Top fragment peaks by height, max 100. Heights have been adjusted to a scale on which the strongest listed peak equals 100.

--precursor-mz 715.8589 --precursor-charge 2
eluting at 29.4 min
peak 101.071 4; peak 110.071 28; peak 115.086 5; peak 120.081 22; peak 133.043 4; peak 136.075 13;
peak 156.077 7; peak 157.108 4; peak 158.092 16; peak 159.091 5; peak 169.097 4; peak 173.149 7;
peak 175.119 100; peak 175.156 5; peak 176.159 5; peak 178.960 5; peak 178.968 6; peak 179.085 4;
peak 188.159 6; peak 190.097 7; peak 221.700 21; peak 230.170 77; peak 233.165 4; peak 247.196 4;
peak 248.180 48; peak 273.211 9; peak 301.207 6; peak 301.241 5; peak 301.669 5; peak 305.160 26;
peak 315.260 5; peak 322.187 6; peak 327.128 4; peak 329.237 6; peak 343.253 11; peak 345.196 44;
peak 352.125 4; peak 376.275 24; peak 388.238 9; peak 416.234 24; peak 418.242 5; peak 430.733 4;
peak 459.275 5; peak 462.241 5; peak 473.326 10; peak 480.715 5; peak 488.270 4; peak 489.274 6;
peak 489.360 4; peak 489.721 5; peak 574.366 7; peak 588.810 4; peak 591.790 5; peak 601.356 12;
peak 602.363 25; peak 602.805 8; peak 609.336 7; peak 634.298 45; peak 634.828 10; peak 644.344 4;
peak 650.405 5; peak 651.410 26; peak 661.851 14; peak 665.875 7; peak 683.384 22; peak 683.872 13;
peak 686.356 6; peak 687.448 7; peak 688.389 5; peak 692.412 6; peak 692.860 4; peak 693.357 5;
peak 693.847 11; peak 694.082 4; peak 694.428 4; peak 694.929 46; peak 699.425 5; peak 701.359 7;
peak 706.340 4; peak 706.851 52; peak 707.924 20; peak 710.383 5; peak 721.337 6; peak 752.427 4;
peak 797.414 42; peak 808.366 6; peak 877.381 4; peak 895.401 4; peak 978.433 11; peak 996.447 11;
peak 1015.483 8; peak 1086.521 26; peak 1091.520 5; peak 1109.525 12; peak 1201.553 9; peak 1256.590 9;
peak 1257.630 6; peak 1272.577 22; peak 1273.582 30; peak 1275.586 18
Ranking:
* (+229.16)-DAW(+31.99)SSSTLFR (confidence 90%)
Molecular formula: C60[13C]4H96N15[15N]O21 | Monoisotopic mass: 1429.7040 Da | Intensity explained: 46% | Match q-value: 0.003 | Source protein: Periplasmic [NiFe] hydrogenase large subunit (DQK91_07035, A0A6P1ZIP9) | Position in protein: 37-46 | Protein's organism: Oceanidesulfovibrio marinus | Precursor neutral mass: 1429.703 Da | Residues the ladder does not order: none
Explained peaks: {"immonium F": 120.081, "y1-H2O": 157.108, "y1-NH3": 158.092, "immonium W": 159.091, "y1": 175.119, "intact tag": 230.170, "y2-NH3": 305.160, "y2": 322.187, "b1": 345.196, "a2": 388.238, "b2": 416.234, "y3-NH3": 418.242, "b3": 634.298, "y6-NH3": 693.357, "prec-H2O++": 706.851, "y6": 710.383, "b4": 721.337, "y7": 797.414, "b5": 808.366, "b6-H2O": 877.381, "b6": 895.401, "b7-H2O": 978.433, "b7": 996.447, "y8": 1015.483, "y9": 1086.521, "b8-H2O": 1091.520, "b8": 1109.525, "b9": 1256.590}

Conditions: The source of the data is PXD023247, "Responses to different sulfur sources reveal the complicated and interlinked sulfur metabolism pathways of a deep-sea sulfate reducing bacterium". Species of origin: Oceanidesulfovibrio marinus. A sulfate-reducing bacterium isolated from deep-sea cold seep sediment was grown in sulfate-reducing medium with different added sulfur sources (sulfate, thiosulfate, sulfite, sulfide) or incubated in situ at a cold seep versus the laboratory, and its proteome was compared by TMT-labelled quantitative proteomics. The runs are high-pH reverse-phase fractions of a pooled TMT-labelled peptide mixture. Conditions of this sample: run type: fraction series; strain: CS1; material: cells. Digestion was done with trypsin. Acquisition: HCD on Q Exactive Plus.